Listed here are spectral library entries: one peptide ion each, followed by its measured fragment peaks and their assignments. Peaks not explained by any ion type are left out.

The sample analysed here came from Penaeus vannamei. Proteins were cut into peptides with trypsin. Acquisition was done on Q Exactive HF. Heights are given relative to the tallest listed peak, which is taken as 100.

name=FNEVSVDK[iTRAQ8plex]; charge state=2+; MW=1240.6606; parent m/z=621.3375
> 245.091 [35] b2-NH3
> 262.118 [82] b2
> 391.158 [53] b3
> 451.316 [100] y1
> 566.342 [49] y2
> 752.443 [63] y4
ID confidence: secure, 99%

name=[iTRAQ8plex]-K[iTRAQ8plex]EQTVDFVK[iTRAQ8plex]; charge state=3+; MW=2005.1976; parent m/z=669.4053
> 369.258 [24] b1++
> 433.780 [28] b2++
> 451.316 [100] y1
> 497.810 [26] b3++
> 548.332 [22] b4++
> 655.382 [74] b6++
> 697.454 [25] y3
> 728.914 [20] b7++
> 812.484 [17] y4
> 894.516 [16] y5-NH3
ID confidence: secure, 99%